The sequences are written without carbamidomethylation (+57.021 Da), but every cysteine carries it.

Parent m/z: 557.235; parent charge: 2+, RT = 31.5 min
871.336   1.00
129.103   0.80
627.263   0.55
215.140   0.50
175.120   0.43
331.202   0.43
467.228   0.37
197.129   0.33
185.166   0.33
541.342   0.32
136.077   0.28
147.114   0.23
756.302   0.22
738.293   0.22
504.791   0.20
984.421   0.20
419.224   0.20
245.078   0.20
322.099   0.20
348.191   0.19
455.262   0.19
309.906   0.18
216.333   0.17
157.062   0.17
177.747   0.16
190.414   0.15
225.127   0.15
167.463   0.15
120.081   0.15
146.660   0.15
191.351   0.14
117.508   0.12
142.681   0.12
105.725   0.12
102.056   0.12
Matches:
1) ELDECYER | 0.99
Modifications: only the fixed ones | Calculated mass: 1112.4444 Da | Bond coverage: 6 of 7 | From protein: Inhibitor of growth protein 1 (ING1, Q9UK53) | Residues the ladder does not order: Y6-E7
Labelled peaks:
- 175.12: y1 +R
- 467.23: y3 +YE
- 627.26: y4 +C
- 756.30: y5 +E
- 871.34: y6 +D
- 984.42: y7 +L
- 738.29: y5-H2O
- 225.13: b2-H2O
- 102.06: a1
- 215.14: a2
- 245.08: int DE
- 136.08: imm. Y

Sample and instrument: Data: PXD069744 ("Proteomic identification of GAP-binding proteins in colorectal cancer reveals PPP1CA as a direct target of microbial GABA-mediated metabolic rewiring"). The sample was prepared from Homo sapiens. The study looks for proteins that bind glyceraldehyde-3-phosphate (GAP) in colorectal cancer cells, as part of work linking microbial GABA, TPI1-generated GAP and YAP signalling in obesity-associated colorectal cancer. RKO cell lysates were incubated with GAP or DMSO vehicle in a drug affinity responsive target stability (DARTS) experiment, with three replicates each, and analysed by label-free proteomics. Sample conditions: strain: RKO; material: cell lysate; health: colorectal cancer; treatment: vehicle (DMSO). Enzymatic digestion was performed using trypsin. Spectra were acquired by HCD fragmentation; the instrument was Orbitrap Fusion Lumos.